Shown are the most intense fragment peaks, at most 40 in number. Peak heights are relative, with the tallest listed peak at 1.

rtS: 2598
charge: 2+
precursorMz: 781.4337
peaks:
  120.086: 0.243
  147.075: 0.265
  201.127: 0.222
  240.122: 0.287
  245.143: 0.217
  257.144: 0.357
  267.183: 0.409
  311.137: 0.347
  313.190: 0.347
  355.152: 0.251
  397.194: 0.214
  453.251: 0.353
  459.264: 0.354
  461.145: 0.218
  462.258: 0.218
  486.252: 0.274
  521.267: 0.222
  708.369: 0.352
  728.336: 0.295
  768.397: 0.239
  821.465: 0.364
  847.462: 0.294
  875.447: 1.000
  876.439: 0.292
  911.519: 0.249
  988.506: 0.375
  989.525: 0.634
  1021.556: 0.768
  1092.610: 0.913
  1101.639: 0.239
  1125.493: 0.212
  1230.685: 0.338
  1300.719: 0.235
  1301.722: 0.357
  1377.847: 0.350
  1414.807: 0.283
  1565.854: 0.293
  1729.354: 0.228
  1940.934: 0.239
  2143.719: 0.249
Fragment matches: {"708.369": "y6", "821.465": "y7", "1021.556": "y9", "1092.610": "y10", "911.519": "b10", "1414.807": "b14"}
Likeliest peptide: ALADVATVLGRALYE
Estimated confidence: 90%
Mods: none
Monoisotopic mass: 1560.8512 Da
Intensity explained: 22%
Source protein: Nicastrin (NCSTN, Q92542)
Taxon: Homo sapiens
Observed mass: 1560.853 Da

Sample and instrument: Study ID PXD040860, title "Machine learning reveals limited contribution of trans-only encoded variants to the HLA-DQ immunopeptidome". Biological source: Homo sapiens. Recorded for this sample: run type: fraction series; strain: IHW09052; material: HLA-homozygous B lymphoblastoid cells; medium: RPMI with 15% fetal bovine serum and sodium pyruvate; extract: HLA-DQ-bound peptides (SPVL3 antibody affinity eluate); fraction: RP-HPLC fraction 26. Undigested sample; no protease applied. The spectra were recorded on TripleTOF 5600.